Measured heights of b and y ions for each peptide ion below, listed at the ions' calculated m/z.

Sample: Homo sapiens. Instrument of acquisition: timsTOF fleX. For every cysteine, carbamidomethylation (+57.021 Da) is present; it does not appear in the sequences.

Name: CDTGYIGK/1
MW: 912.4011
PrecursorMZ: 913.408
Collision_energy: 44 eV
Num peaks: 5
537.303 100 y5+
597.197 20 b5+
638.351 78 y6+
710.281 91 b6+
767.303 20 b7+

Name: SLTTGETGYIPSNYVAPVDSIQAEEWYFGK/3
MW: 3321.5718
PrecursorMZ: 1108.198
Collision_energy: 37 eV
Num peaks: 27
204.134 100 y2+
351.203 87 y3+
460.240 46 b5+
514.266 73 y4+
589.283 98 b6+
635.809 90 y10++
690.330 74 b7+
700.345 68 y5+
829.388 19 y6+
834.899 96 y14++
870.417 64 y15++
910.415 91 b9+
958.430 53 y7+
1001.483 10 y17++
1023.499 75 b10+
1029.468 45 y8+
1150.547 42 y20++
1157.526 25 y9+
1207.584 46 b12+
1270.610 44 y10+
1288.621 40 y22++
1317.132 9 y23++
1321.627 57 b13+
1472.669 47 y12+
1484.690 66 b14+
1583.759 33 b15+
1654.796 9 b16+

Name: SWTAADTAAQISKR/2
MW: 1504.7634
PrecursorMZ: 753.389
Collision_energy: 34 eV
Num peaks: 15
274.119 94 b2+
375.166 46 b3+
446.203 54 b4+
517.241 100 b5+
631.389 39 y5+
632.267 53 b6+
733.315 44 b7+
773.463 45 y7+
804.352 9 b8+
875.389 39 b9+
1003.448 41 b10+
1116.532 56 b11+
1131.612 16 y11+
1203.564 44 b12+
1232.659 53 y12+

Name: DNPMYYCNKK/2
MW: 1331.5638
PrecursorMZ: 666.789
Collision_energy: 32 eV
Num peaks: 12
230.077 73 b2+
327.130 96 b3+
389.251 48 y3+
458.170 49 b4+
549.281 50 y4+
621.234 70 b5+
712.345 62 y5+
784.297 65 b6+
875.408 72 y6+
1006.448 62 y7+
1103.501 100 y8+
1186.466 13 b9+

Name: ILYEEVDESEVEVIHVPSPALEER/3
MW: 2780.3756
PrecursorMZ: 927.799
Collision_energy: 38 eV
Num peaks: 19
390.239 39 b3+
519.281 77 b4+
648.324 25 b5+
673.875 35 y12++
738.396 50 y13++
747.392 62 b6+
787.930 65 y14++
852.452 85 y15++
862.419 17 b7+
895.968 57 y16++
898.463 67 y8+
942.467 55 b16++
960.489 46 y17++
991.462 30 b8+
1018.003 100 y18++
1067.537 69 y19++
1132.058 50 y20++
1196.579 32 y21++
1278.111 30 y22++

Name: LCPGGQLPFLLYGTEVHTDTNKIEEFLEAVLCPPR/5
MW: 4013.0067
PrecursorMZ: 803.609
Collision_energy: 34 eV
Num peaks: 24
274.122 54 b2+
321.673 25 y5++
369.224 24 y3+
428.196 22 b4+
485.218 19 b5+
529.255 100 y4+
613.276 35 b6+
642.339 62 y5+
726.360 42 b7+
730.366 40 y12++
741.408 42 y6+
812.445 14 y7+
823.413 52 b8+
907.977 5 y15++
941.487 5 y8+
941.980 29 b17++
970.482 35 b9+
1054.571 29 y9+
1083.566 13 b10+
1184.602 32 y20++
1196.650 18 b11+
1201.640 23 y10+
1249.123 23 y21++
1328.158 27 y23++

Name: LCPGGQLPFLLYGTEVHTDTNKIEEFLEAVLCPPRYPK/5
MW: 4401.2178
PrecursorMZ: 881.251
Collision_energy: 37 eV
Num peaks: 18
274.122 78 b2+
379.221 39 y6++
565.313 60 y9++
600.832 90 y10++
613.276 100 b6+
726.360 48 b7+
757.436 37 y6+
823.413 37 b8+
917.466 55 y7+
970.482 57 b9+
1030.550 21 y8+
1083.566 15 b10+
1102.083 50 y18++
1196.650 41 b11+
1210.120 43 y20++
1260.644 71 y21++
1329.698 53 y11+
1416.734 81 b13+

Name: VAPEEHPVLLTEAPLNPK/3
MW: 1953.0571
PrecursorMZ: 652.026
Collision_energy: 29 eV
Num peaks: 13
435.240 25 y8++
568.345 72 y5+
639.382 50 y6+
693.867 54 b13++
768.425 100 y7+
779.435 46 y14++
859.431 65 b8+
869.473 44 y8+
892.483 53 y16++
928.002 44 y17++
972.515 40 b9+
982.557 24 y9+
1095.641 34 y10+

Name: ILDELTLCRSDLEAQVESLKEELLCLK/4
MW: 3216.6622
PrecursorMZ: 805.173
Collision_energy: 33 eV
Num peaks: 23
260.197 8 y2+
471.245 37 b4+
557.800 53 b9++
584.329 48 b5+
601.316 80 b10++
658.829 40 b11++
681.371 45 y11++
685.377 40 b6+
730.905 48 y12++
794.934 39 y13++
798.461 52 b7+
830.453 65 y14++
879.441 100 b15++
894.974 36 y15++
951.516 45 y16++
958.491 29 b8+
1009.030 57 y17++
1037.012 39 b18++
1052.546 39 y18++
1130.596 51 y19++
1210.612 40 y20++
1374.219 7 y23++
1558.778 14 b13+

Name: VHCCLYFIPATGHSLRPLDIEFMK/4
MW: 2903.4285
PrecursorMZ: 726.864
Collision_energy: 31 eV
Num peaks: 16
397.165 37 b3+
417.175 19 b6++
425.222 30 y3+
490.710 69 b7++
547.252 57 b8++
595.778 69 b9++
667.348 58 y5+
670.280 67 b5+
782.375 42 y6+
822.432 55 y14++
833.343 56 b6+
857.951 52 y15++
906.477 85 y16++
980.412 100 b7+
1036.553 46 y18++
1093.496 39 b8+

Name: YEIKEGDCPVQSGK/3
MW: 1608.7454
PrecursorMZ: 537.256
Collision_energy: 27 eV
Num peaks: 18
293.113 33 b2+
418.195 44 b7++
419.225 25 y4+
498.211 36 b8++
518.293 16 y5+
538.737 38 y10++
602.785 39 y11++
615.346 47 y6+
659.327 100 y12++
660.300 4 b11++
723.848 49 y13++
775.377 27 y7+
835.383 53 b7+
890.404 4 y8+
947.425 22 y9+
995.414 28 b8+
1076.468 19 y10+
1191.535 14 b10+

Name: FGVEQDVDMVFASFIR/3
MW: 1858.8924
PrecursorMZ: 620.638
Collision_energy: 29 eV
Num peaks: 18
288.203 13 y2+
370.708 19 y6++
433.208 17 b4+
435.271 21 y3+
522.303 67 y4+
543.276 8 y9++
561.267 10 b5+
593.341 55 y5+
676.294 27 b6+
740.409 100 y6+
775.362 37 b7+
839.477 14 y7+
890.389 82 b8+
970.518 10 y8+
1021.430 49 b9+
1085.545 10 y9+
1120.498 24 b10+
1299.640 9 y11+